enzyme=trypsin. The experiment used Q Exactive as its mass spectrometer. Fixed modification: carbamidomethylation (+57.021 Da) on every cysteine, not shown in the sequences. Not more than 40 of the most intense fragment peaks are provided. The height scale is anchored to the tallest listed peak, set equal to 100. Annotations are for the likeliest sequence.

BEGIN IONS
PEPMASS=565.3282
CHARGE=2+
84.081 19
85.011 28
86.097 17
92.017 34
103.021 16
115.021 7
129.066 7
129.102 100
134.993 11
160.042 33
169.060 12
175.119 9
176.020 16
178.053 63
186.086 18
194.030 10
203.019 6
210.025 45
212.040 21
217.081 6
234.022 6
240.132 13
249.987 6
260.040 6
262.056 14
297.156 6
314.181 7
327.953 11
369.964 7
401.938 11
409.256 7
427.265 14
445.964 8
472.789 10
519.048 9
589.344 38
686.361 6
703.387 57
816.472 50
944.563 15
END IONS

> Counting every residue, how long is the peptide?
The peptide has 10 residues.

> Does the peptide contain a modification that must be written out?
Nope.

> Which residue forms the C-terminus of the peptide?
Residue: arginine (R).

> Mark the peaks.
175.12 is y1 +R, 589.34 is y5, 703.39 is y6 +N, 816.47 is y7 +I, 944.56 is y8 +K, 472.79 is y8^2+, 186.09 is b2 +GQ, 314.18 is b3 +K, 427.27 is b4 +I, 686.36 is y6-NH3, 169.06 is b2-NH3, 297.16 is b3-NH3, 409.26 is b4-H2O, 84.08 is imm. K-NH3, 86.10 is imm. L/I

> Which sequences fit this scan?
GQKINPLGFR, probability 0.85; or GQKINPIGFR, probability 0.10
Mass alone cannot separate the I and L versions.

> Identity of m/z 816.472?
It is y7 at m/z 816.472: the last 7 residues (INPLGFR), charge 1+.

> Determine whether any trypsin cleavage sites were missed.
The peptide has 1, after K3.

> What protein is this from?
Small ribosomal subunit protein uS3c (rps3, P56798), residues 2 to 11.

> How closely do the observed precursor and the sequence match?
Calculated m/z 565.3275 implies an error of +1.3 ppm.